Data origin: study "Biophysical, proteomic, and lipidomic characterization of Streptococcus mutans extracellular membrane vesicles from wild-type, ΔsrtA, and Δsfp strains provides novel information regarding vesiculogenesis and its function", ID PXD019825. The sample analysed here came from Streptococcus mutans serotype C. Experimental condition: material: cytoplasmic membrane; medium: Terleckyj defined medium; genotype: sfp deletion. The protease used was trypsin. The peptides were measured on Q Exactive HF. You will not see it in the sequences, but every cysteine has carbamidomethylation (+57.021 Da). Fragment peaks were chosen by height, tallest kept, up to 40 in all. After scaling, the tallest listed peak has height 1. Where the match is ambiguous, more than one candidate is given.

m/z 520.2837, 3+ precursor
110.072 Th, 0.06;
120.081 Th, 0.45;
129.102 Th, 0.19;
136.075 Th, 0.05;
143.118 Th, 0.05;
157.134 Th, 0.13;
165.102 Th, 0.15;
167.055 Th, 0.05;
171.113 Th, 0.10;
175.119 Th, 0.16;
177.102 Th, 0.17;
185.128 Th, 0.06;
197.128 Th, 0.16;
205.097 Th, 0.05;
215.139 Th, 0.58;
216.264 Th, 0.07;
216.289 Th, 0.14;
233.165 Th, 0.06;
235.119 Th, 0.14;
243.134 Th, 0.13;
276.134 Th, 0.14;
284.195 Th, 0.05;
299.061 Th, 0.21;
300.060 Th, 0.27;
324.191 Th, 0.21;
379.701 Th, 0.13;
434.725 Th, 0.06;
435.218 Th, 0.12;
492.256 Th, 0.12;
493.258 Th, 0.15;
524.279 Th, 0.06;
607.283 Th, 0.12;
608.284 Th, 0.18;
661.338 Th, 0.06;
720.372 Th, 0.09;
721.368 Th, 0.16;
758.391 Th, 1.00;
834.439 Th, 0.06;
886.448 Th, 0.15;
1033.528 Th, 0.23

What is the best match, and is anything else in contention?
EIVAIFQPHTFTR
Probability: 99%
Close rivals: -

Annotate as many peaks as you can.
[(175.12, "y1"), (524.28, "y4"), (661.34, "y5"), (758.39, "y6"), (379.70, "y6(2+)"), (886.45, "y7"), (1033.53, "y8"), (243.13, "b2"), (434.73, "y7-H2O(2+)"), (435.22, "y7-NH3(2+)"), (324.19, "b3-H2O"), (215.14, "a2"), (143.12, "internal VA-CO"), (157.13, "internal AI-CO"), (171.11, "internal VA"), (185.13, "internal AI"), (235.12, "internal PH"), (276.13, "internal FQ"), (284.20, "internal IVA"), (110.07, "immonium H"), (120.08, "immonium F")]

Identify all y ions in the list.
y1, y4, y5, y6, y7 and y8.

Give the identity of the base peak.
m/z 758.391 represents y6, namely the last 6 residues (PHTFTR), charge 1+.